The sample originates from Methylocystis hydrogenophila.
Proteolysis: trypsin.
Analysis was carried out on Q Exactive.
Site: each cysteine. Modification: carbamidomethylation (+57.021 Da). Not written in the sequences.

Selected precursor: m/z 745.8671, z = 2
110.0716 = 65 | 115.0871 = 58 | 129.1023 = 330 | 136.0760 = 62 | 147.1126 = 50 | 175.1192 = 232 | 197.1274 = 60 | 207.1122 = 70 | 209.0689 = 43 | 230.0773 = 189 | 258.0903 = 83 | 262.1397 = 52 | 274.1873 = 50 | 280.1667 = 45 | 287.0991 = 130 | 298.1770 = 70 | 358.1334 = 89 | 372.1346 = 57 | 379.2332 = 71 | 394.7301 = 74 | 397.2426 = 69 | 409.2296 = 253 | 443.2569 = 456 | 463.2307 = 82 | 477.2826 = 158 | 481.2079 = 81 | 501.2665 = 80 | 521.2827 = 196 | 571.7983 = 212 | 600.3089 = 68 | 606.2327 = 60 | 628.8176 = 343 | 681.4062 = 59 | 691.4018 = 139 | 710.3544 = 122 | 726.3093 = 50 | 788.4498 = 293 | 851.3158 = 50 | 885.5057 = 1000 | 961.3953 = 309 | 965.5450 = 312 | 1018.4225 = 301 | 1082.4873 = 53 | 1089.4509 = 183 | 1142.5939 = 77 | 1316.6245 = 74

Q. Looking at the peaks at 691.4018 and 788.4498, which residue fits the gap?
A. A difference of 97.0480 is observed; it matches proline (P), residue mass 97.0528.

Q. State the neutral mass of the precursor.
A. A neutral mass of 1489.720 Da follows from (m/z − 1.00728) × 2.

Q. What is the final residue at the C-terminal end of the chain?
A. The residue is arginine (R).

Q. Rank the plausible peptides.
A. AYGGPCPPPGKPHR [confident, 99%]

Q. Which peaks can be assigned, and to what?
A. 110.0716 -> Imm-H; 136.0760 -> Imm-Y; 175.1192 -> y1; 207.1122 -> a2; 258.0903 -> internal PC; 372.1346 -> internal GGPC; 394.7301 -> y7 2+; 409.2296 -> y3; 443.2569 -> y8 2+; 477.2826 -> internal PPPGK; 571.7983 -> y10 2+; 600.3089 -> y11 2+; 606.2327 -> b6; 628.8176 -> y12 2+; 691.4018 -> y6; 710.3544 -> y13 2+; 788.4498 -> y7; 885.5057 -> y8; 1142.5939 -> y10; 1316.6245 -> b13